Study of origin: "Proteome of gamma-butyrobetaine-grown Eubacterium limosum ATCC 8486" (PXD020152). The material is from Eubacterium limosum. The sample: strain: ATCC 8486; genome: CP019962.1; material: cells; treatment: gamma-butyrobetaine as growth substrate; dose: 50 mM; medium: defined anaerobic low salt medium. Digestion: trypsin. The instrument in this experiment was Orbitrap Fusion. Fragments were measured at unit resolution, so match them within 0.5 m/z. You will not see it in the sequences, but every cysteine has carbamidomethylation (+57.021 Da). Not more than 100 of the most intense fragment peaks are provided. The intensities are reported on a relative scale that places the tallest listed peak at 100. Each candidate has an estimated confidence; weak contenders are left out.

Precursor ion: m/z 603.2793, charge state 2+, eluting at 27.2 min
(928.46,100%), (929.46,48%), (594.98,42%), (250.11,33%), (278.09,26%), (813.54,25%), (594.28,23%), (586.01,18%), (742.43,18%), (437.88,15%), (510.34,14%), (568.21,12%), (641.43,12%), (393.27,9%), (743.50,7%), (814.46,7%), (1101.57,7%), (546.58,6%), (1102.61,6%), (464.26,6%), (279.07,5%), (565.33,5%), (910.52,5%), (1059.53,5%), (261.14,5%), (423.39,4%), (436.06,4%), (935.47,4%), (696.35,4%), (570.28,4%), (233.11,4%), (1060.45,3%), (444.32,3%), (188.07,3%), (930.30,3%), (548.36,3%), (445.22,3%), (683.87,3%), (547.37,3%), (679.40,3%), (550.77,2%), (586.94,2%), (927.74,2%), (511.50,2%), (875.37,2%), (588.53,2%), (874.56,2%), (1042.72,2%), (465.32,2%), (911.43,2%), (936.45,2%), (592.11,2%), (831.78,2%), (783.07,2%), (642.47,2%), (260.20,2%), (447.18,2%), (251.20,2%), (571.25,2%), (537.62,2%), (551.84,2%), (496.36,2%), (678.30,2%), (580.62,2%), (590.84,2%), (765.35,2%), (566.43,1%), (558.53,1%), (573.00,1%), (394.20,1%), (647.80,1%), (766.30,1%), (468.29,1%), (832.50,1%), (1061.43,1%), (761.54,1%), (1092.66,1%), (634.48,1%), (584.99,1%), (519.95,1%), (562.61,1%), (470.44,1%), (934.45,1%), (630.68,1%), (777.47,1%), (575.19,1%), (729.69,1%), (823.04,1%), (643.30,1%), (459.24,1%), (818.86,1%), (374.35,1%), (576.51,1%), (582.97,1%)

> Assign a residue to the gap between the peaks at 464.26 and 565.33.
Measured gap 101.07 versus residue mass 101.05: a match to threonine (T).

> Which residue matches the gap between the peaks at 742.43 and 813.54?
Subtraction gives 71.11, which matches the residue mass of alanine (A) (71.04).

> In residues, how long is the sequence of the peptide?
10 residues.

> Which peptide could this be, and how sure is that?
NYDATMSYLK
Chance of being right: 0.99

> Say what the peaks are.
[(250.11, "a2"), (261.14, "b2-NH3"), (278.09, "b2"), (393.27, "b3"), (394.20, "b3 13C"), (423.39, "y3"), (464.26, "b4"), (465.32, "b4 13C"), (510.34, "y4"), (511.50, "y4 13C"), (548.36, "b5-NH3"), (565.33, "b5"), (566.43, "b5 13C"), (594.28, "p-H2O++"), (641.43, "y5"), (642.47, "y5 13C"), (679.40, "b6-NH3"), (696.35, "b6"), (742.43, "y6"), (743.50, "y6 13C"), (813.54, "y7"), (814.46, "y7 13C"), (910.52, "y8-H2O"), (928.46, "y8"), (929.46, "y8 13C"), (1059.53, "b9"), (1060.45, "b9 13C")]